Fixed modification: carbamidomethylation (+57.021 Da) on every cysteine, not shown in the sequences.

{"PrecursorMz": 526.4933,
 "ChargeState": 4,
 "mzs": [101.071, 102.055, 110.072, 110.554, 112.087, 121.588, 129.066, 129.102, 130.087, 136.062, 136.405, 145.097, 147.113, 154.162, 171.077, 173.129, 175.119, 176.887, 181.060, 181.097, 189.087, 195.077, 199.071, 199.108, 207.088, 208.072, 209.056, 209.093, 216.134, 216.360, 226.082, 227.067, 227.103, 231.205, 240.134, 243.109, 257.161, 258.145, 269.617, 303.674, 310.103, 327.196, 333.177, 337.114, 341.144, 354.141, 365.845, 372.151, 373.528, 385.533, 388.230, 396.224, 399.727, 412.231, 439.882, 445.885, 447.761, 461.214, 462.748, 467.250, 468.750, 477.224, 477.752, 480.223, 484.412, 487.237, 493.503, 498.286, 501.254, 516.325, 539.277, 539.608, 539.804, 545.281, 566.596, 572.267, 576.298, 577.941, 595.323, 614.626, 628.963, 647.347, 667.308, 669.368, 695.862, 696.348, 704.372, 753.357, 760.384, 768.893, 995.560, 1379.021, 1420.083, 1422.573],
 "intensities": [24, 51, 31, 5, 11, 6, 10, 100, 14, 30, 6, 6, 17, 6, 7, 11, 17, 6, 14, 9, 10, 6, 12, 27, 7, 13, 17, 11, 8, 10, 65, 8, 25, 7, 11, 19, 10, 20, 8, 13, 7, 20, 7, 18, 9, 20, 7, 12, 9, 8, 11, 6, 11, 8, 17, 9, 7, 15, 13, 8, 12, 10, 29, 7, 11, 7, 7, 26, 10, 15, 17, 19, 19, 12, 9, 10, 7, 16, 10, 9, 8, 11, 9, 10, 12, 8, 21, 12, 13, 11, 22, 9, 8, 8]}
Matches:
1. ENQPENSQT(ph)PTKKEHQK, 0.95
2. ENQPENS(ph)QTPTKKEHQK, 0.05
Too few site-determining ions to place the modification firmly.
Modified residues: phosphorylation on T9
Precursor mass error: +0.5 ppm
Protein's organism: Homo sapiens
What each peak is (top candidate): immonium Q 101.071; a1 102.055; immonium H 110.072; y1-H2O 129.102; y1-NH3 130.087; y1 147.113; y4³⁺ 181.097; b2-H2O 226.082; b2-NH3 227.067; y2-H2O 257.161; y2-NH3 258.145; internal-PEN 341.144; b3-H2O 354.141; b3 372.151; y3 412.231; y8²⁺ 498.286; y9-H3PO4²⁺ 539.804; y14³⁺ 577.941; y11-H3PO4²⁺ 647.347; y5 669.368; y11²⁺ 696.348; y12-H3PO4²⁺ 704.372; y12²⁺ 753.357; y13-H3PO4²⁺ 768.893; y8 995.560

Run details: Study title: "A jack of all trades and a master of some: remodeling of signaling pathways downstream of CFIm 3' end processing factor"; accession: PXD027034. The sample analysed here came from Homo sapiens. Experimental condition: material: cultured cells (cell line). The mass spectrometer used for acquisition was Q Exactive HF.